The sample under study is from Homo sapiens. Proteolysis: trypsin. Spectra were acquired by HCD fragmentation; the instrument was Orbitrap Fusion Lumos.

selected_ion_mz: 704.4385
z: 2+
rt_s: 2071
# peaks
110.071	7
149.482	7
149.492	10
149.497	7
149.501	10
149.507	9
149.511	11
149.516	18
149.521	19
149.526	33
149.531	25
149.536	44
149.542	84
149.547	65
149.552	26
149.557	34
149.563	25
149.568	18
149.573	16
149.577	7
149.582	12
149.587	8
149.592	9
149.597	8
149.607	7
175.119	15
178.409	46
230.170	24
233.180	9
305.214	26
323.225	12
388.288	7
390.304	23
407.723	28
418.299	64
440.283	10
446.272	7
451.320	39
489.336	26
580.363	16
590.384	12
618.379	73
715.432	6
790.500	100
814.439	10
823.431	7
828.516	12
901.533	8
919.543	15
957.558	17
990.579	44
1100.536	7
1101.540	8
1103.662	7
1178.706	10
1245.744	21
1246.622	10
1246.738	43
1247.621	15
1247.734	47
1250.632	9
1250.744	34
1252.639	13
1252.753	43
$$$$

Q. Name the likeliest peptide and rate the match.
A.
* (+304.21)-IAEPLEK(+304.21) [99%]

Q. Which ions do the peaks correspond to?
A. tag ion = 305.214, a1+ = 390.304, b1+ = 418.299, y1+ = 451.320, b2+ = 489.336, y2+ = 580.363, a3+ = 590.384, b3+ = 618.379, b4+ = 715.432, y4+ = 790.500, b5+ = 828.516, y5-H2O+ = 901.533, y5+ = 919.543, b6+ = 957.558, y6+ = 990.579

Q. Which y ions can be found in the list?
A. y1, y2, y4, y5 and y6.

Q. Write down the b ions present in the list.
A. b1, b2, b3, b4, b5 and b6.

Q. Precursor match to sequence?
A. Error in ppm: -0.4 (calculated m/z 704.4388).

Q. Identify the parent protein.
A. 116 kDa U5 small nuclear ribonucleoprotein component (EFTUD2, Q15029), residues 688 to 694.